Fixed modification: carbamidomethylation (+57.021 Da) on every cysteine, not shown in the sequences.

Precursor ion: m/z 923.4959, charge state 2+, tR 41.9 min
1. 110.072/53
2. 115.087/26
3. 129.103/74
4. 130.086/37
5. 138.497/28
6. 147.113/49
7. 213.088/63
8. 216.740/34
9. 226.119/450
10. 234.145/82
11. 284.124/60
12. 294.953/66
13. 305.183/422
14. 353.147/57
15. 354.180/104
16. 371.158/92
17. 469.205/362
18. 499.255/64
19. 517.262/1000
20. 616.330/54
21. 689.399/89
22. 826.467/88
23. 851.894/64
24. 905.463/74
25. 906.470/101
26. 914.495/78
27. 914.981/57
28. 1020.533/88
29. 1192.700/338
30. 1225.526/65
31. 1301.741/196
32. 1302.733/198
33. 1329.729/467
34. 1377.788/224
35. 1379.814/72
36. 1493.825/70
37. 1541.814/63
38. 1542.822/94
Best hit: PQQN(+0.98)GQPLRPLVPDASK
Certainty: 0.99
PTMs: deamidation on N4 | Formula: C80H132N24O26 | Calculated mass: 1844.9745 Da | Matched intensity: 84% | Organism: Homo sapiens | Precursor neutral mass: 1844.977 Da
Fragment assignments:
1. 110.072/53 n/a
2. 115.087/26 n/a
3. 129.103/74 y(1)-H2O
4. 130.086/37 y(1)-NH3
5. 138.497/28 n/a
6. 147.113/49 y(1)
7. 213.088/63 int. PD
8. 216.740/34 n/a
9. 226.119/450 b(2)
10. 234.145/82 y(2)
11. 284.124/60 int. PDA
12. 294.953/66 n/a
13. 305.183/422 y(3)
14. 353.147/57 n/a
15. 354.180/104 b(3)
16. 371.158/92 int. PDAS
17. 469.205/362 b(4)
18. 499.255/64 y(5)-H2O
19. 517.262/1000 y(5)
20. 616.330/54 y(6)
21. 689.399/89 y(13)++
22. 826.467/88 y(8)
23. 851.894/64 n/a
24. 905.463/74 n/a
25. 906.470/101 n/a
26. 914.495/78 prec-H2O++
27. 914.981/57 prec-NH3++
28. 1020.533/88 b(9)
29. 1192.700/338 y(11)
30. 1225.526/65 n/a
31. 1301.741/196 a(12)
32. 1302.733/198 n/a
33. 1329.729/467 b(12)
34. 1377.788/224 y(13)
35. 1379.814/72 n/a
36. 1493.825/70 n/a
37. 1541.814/63 b(14)
38. 1542.822/94 b(14) iso1

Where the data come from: Organism(s): Homo sapiens. Fragmentation mode: HCD.